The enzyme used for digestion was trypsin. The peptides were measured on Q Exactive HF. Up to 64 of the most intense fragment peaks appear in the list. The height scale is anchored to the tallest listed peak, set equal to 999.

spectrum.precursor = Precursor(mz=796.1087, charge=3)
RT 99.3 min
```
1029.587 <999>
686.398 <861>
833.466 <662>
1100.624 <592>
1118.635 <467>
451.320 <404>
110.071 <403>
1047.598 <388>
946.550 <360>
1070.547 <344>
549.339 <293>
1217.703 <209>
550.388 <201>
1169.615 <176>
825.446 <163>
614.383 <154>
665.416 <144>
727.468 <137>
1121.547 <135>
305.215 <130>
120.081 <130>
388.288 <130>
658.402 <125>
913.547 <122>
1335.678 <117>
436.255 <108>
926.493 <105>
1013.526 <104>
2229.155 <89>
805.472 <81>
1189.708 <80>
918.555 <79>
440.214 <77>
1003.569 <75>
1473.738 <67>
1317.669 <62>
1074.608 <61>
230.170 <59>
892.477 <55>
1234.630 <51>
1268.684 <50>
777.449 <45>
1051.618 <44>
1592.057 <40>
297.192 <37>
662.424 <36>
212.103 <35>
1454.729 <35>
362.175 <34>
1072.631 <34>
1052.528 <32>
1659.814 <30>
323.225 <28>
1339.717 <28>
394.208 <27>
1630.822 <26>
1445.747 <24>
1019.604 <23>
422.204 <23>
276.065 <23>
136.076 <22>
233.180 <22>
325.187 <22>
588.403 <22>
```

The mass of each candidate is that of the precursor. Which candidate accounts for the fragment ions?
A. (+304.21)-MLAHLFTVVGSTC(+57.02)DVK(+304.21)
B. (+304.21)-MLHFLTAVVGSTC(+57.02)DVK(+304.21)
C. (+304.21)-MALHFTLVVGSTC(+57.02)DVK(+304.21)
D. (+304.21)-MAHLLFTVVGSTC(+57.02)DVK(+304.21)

B
For the b and y ions, the match counts are 13 for A, 18 for B, 12 for C and 12 for D.

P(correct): 99%
Fragment annotation:
* 1029.587 = b_6-H2O
* 686.398 = b_3
* 833.466 = b_4
* 1100.624 = b_7-H2O
* 1118.635 = b_7
* 451.320 = y_1
* 110.071 = immonium H
* 1047.598 = b_6
* 946.550 = b_5
* 1070.547 = y_7
* 549.339 = b_2
* 1217.703 = b_8
* 550.388 = y_2
* 1169.615 = y_8
* 825.446 = y_4
* 665.416 = y_3
* 305.215 = intact tag
* 120.081 = immonium F
* 658.402 = a_3
* 436.255 = b_1
* 926.493 = y_5
* 1013.526 = y_6
* 805.472 = a_4
* 1189.708 = a_8
* 918.555 = a_5
* 1268.684 = y_9
* 1052.528 = y_7-H2O
* 1339.717 = y_10
* 1019.604 = a_6
* 276.065 = int(C(+57.02)D)